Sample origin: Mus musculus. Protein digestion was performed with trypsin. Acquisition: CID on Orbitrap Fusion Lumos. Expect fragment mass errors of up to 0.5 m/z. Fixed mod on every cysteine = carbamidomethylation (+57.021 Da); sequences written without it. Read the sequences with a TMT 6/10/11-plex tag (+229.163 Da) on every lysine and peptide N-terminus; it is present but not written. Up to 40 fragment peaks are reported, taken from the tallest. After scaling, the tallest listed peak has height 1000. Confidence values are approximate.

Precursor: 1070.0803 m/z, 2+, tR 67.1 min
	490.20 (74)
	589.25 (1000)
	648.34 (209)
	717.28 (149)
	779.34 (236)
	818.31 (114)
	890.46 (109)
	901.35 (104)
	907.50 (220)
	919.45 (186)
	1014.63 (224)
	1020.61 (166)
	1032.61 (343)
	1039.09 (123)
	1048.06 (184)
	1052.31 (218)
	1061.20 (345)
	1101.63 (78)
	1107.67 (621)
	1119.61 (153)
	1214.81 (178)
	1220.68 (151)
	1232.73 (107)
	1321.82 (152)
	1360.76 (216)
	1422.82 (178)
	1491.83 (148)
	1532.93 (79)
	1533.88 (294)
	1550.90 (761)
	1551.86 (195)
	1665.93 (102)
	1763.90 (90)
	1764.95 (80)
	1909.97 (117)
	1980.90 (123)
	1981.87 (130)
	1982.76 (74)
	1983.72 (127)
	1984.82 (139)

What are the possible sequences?
PFDQTTISLQMGTNK (99%)

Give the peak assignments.
490.20 y2, 648.34 y4, 779.34 y5, 907.50 y6, 1020.61 y7, 1107.67 y8, 1220.68 y9, 1321.82 y10, 1422.82 y11, 1550.90 y12, 1665.93 y13, 589.25 b3, 717.28 b4, 818.31 b5, 919.45 b6, 1032.61 b7, 1119.61 b8, 1232.73 b9, 1360.76 b10, 1491.83 b11, 1763.90 b14, 890.46 y6-NH3, 1532.93 y12-H2O, 1533.88 y12-NH3, 901.35 b6-H2O, 1014.63 b7-H2O, 1101.63 b8-H2O, 1214.81 b9-H2O, 1061.20 precursor-H2O^2, 1551.86 y12 iso1, 1764.95 b14 iso1

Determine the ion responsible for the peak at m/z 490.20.
Ion y2 is the peak at m/z 490.20: the last 2 residues (NK), charge 1+.